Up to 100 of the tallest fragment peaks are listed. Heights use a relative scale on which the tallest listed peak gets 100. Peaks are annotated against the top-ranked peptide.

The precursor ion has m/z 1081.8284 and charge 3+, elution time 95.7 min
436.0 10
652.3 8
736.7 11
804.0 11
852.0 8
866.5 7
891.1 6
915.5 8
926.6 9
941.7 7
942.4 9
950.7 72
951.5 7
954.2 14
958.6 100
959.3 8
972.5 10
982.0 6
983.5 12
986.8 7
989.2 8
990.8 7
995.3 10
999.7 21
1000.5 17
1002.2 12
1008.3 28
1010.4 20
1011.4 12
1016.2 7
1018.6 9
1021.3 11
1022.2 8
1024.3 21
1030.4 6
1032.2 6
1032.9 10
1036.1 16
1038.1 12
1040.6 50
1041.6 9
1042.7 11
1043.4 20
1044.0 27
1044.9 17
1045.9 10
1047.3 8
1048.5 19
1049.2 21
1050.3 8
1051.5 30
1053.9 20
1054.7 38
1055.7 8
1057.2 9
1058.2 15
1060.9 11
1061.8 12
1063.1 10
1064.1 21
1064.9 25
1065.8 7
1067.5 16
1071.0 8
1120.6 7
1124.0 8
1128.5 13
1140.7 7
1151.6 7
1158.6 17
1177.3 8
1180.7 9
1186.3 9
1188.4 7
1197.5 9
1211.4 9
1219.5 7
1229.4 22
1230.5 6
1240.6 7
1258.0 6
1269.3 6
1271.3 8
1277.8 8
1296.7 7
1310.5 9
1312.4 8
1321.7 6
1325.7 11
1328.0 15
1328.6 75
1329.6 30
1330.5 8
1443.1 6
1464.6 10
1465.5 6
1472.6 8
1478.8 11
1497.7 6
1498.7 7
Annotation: 652.3: y6+, 958.6: y18++, 1008.3: y19++, 1010.4: y9+, 1011.4: y9+ isotope, 1043.4: y20++, 1067.5: y10+, 1128.5: y22++, 1158.6: b11+, 1180.7: y11+, 1186.3: y23++, 1229.4: b12+, 1230.5: b12+ isotope, 1296.7: b25++, 1310.5: b13-H2O+, 1328.6: b13+, 1329.6: b13+ isotope, 1472.6: y13+
Peptide call: EVEDSELADVAAVSAGNNYEIGNMIAEAM(+15.99)SK, leaning, 70% / EVEDSELADVAAVSAGNNYEIGNM(+15.99)IAEAMSK, doubtful, 15%
Same sequence; the site is what is uncertain.

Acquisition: Peptides were produced with trypsin as the protease. The fragmentation method was CID. Fragment tolerance: 0.5 m/z.